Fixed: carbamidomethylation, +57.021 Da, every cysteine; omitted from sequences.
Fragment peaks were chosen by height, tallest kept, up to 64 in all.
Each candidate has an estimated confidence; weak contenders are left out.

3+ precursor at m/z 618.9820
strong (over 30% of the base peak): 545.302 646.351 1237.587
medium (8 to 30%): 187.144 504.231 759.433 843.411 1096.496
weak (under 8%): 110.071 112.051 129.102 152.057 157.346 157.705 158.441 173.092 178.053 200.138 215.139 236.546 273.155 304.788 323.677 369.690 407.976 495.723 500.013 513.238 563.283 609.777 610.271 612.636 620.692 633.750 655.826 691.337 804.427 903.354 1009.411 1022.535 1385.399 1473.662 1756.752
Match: SGGSRSFSTASAITPSVSR
Confidence: 0.60
Annotation: 545.302 -> y5, 273.155 -> y5 2+, 646.351 -> y6, 323.677 -> y6 2+, 759.433 -> y7, 513.238 -> b11 2+, 1096.496 -> b12, 655.826 -> b14 2+, 504.231 -> b11-H2O 2+

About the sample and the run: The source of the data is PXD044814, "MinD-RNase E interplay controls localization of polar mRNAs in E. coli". organism=Escherichia coli. Sample details: strain: chi1488 (minicell-producing); material: minicells (cell poles); extract: anti-GFP pull-down of MS2-GFP-bound RNA, on-bead tryptic digest. The protease used was trypsin. Instrument: Q Exactive Plus. Charge deconvolution was applied to those fragments whose charge was readable.